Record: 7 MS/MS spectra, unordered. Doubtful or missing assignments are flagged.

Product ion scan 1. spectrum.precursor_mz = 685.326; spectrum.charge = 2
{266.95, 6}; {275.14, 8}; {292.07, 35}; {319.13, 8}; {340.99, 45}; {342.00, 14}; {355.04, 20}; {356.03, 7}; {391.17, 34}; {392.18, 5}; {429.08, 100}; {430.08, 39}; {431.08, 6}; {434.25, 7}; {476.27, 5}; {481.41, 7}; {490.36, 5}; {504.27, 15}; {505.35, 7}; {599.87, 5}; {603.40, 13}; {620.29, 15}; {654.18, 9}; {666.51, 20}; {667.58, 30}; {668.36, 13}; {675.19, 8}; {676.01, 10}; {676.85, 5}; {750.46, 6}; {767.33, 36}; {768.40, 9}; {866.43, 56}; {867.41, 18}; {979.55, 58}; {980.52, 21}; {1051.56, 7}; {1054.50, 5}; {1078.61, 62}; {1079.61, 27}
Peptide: YQVIVM[+15.9949]DAN[+0.9840]GSR
Confidence: 99%
Mods: oxidation on M6 and deamidation on N9
Molecular formula: C57H92N16O21S
Calculated monoisotopic mass: 1368.6344 Da
Order not fixed by the main ion series: Y1-Q2, D7-A8, G10-R12
What each peak is:
- b2-NH3, 275.14
- b2, 292.07
- y3, 319.13
- b3, 391.17
- b3 13C, 392.18
- y4, 434.25
- a4, 476.27
- y9-H2O++, 481.41
- y9++, 490.36
- b4, 504.27
- b5, 603.40
- y6, 620.29
- b6, 750.46
- y7, 767.33
- y7 13C, 768.40
- y8, 866.43
- y8 13C, 867.41
- y9, 979.55
- y9 13C, 980.52
- b9, 1051.56
- y10, 1078.61
- y10 13C, 1079.61

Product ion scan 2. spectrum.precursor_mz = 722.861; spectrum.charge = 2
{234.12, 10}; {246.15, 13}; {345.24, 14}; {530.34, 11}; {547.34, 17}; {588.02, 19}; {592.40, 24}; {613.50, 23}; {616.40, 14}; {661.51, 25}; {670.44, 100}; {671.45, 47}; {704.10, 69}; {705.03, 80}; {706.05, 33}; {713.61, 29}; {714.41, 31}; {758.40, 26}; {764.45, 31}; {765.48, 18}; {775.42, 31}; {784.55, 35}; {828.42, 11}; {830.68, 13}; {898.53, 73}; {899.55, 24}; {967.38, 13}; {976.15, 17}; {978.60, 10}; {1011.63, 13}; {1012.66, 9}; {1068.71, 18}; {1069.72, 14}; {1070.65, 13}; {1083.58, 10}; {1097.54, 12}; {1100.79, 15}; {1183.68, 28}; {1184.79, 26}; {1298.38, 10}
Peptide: NFDGLNNPDIVAR
Confidence: 99%
Mods: none
Molecular formula: C62H97N19O21
Calculated monoisotopic mass: 1443.7106 Da
Order not fixed by the main ion series: N1-F2, P8-I10, A12-R13
What each peak is:
- a2, 234.12
- y2, 246.15
- y3, 345.24
- b5-NH3, 530.34
- b5, 547.34
- y11++, 592.40
- b6, 661.51
- y6, 670.44
- y6 13C, 671.45
- b7-NH3, 758.40
- b7, 775.42
- y7, 784.55
- y8, 898.53
- y8 13C, 899.55
- y9, 1011.63
- y9 13C, 1012.66
- y10, 1068.71
- y10 13C, 1069.72
- b10-NH3, 1083.58
- y11, 1183.68
- y11 13C, 1184.79

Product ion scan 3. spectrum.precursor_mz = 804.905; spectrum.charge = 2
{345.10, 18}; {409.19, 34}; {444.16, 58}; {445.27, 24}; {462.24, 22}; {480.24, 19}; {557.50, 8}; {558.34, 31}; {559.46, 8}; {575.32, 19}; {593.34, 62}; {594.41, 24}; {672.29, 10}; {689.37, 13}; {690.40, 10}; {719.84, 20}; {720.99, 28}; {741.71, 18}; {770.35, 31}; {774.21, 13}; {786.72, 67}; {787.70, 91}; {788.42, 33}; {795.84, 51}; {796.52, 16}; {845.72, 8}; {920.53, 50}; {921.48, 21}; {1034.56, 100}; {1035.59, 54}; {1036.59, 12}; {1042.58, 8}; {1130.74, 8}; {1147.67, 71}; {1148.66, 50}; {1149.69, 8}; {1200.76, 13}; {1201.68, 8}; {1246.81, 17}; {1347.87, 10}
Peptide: [+57.0215]-FGTVLNDPDLASFR
Confidence: 50%
What each peak is:
- b3-H2O, 345.10
- y3, 409.19
- b4-H2O, 444.16
- b4-H2O 13C, 445.27
- b4, 462.24
- y4, 480.24
- b5-H2O, 557.50
- b5, 575.32
- y5, 593.34
- y5 13C, 594.41
- b6-NH3, 672.29
- b6, 689.37
- y7-NH3, 788.42
- p-H2O++, 795.84
- y8, 920.53
- y8 13C, 921.48
- y9, 1034.56
- y9 13C, 1035.59
- y10, 1147.67
- y10 13C, 1148.66
- y11, 1246.81
- y12, 1347.87

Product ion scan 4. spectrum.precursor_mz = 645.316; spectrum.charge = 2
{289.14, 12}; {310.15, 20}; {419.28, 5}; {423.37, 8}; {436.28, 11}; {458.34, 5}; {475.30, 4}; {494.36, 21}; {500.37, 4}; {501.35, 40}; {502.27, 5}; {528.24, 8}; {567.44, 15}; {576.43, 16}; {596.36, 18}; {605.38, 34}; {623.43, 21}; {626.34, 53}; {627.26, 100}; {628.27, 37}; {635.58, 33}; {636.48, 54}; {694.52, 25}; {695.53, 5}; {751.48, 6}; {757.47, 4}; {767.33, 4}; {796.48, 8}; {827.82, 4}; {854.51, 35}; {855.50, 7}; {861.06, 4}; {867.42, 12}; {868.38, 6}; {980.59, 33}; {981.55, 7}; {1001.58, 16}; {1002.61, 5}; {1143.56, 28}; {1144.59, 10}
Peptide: [+27.9949]-FLFC[+57.0215]AEALYK
Confidence: 85%
Mods: formylation on the N-terminus and carbamidomethylation on C4
Molecular formula: C62H88N12O16S
Calculated monoisotopic mass: 1288.6162 Da
Order not fixed by the main ion series: F1-L2
What each peak is:
- b2, 289.14
- y2, 310.15
- y3, 423.37
- b3, 436.28
- y4, 494.36
- y8++, 501.35
- b4, 596.36
- y5, 623.43
- p-H2O++, 636.48
- y6, 694.52
- y6 13C, 695.53
- b6, 796.48
- y7, 854.51
- y7 13C, 855.50
- b7, 867.42
- b7 13C, 868.38
- b8, 980.59
- b8 13C, 981.55
- y8, 1001.58
- y8 13C, 1002.61
- b9, 1143.56
- b9 13C, 1144.59

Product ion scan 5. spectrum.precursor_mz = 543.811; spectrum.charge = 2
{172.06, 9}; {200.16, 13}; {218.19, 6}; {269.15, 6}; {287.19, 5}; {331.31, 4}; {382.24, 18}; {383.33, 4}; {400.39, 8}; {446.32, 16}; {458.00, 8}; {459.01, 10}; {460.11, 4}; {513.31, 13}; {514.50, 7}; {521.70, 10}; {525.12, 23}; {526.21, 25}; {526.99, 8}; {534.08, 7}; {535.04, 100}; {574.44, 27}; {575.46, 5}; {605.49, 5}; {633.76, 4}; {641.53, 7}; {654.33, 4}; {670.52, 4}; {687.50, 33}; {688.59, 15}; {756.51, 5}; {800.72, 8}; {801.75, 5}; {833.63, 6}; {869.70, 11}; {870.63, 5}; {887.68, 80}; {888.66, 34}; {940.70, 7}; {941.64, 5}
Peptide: [+57.0215]-AASLLQDLAK
Confidence: 70%
What each peak is:
- a2, 172.06
- b2, 200.16
- y2, 218.19
- b3-H2O, 269.15
- b3, 287.19
- y3, 331.31
- b4-H2O, 382.24
- b4-H2O 13C, 383.33
- b4, 400.39
- y4, 446.32
- b5, 513.31
- p-H2O++, 535.04
- y5, 574.44
- y5 13C, 575.46
- b6, 641.53
- y6-NH3, 670.52
- y6, 687.50
- y6 13C, 688.59
- b7, 756.51
- y7, 800.72
- y7 13C, 801.75
- b8, 869.70
- y8, 887.68
- y8 13C, 888.66

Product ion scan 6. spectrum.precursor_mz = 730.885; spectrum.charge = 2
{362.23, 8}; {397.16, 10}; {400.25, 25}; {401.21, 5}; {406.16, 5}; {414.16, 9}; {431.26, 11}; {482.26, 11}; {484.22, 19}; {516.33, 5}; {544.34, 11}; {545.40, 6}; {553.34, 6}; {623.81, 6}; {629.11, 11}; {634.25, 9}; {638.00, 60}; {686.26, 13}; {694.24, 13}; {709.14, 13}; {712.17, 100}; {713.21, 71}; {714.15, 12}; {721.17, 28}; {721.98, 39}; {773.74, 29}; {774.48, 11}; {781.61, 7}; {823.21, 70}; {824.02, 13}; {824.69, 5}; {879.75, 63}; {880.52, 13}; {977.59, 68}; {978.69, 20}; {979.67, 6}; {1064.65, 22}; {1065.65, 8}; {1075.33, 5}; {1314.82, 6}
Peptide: [+27.9949]-ASPLSPVDLATFSK
Confidence: 45%
Close rivals: AS[+27.9949]PLSPVDLATFSK - 40%
What each peak is, taking the likeliest candidate:
- b4, 397.16
- y4, 482.26
- b5, 484.22
- y12-H2O++, 629.11
- y12++, 638.00
- p-H2O++, 721.98
- y7, 781.61
- y8, 880.52
- y9, 977.59
- y9 13C, 978.69
- y10, 1064.65
- y10 13C, 1065.65
- b13, 1314.82

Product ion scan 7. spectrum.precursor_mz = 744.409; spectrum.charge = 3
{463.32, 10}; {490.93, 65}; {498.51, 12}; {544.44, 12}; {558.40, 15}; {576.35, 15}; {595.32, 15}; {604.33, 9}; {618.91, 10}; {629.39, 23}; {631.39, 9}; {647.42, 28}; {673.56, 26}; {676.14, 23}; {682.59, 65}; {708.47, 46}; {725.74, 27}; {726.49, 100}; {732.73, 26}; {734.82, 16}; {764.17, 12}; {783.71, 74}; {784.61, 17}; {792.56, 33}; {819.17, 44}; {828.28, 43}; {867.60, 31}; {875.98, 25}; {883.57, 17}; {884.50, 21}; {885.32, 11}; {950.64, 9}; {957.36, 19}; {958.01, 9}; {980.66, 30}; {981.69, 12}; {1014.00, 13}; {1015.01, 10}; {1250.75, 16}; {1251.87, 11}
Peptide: SVLYIAGYPANTPPEVLLQGK via the M+1 peak
Confidence: 90%
Mods: none
Molecular formula: C104H164N24O30
Calculated monoisotopic mass: 2229.2045 Da
Order not fixed by the main ion series: S1-Y4, P9-T12, P14-V16, L17-K21
What each peak is:
- b4, 463.32
- y9++, 490.93
- y5, 558.40
- b5, 576.35
- b6-H2O, 629.39
- b6, 647.42
- y13-H2O++, 673.56
- y13++, 682.59
- y14++, 764.17
- y15++, 792.56
- y16-H2O++, 819.17
- y16++, 828.28
- b8, 867.60
- y8, 883.57
- y17++ or b17-H2O++, 884.50
- y9, 980.66
- y9 13C, 981.69
- b12, 1250.75
- b12 13C, 1251.87

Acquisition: The sample material stems from Populus tremula x Populus alba. The study asks whether poplar LYM2 paralogs and PcLYM2-2 splice variants are made as proteins and bind chitin. Leaf protein extracts of soil-grown grey poplar were enriched on chitin magnetic beads, and the pull-downs were separated by SDS-PAGE, digested in-gel and analysed by LC-MS/MS; there is no control group. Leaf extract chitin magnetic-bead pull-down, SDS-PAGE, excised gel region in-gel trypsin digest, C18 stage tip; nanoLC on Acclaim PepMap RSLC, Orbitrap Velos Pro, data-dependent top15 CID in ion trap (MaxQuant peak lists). Proteolytic enzyme: trypsin. The instrument in this experiment was LTQ Orbitrap Velos. Fragment m/z values are accurate only to about 0.5.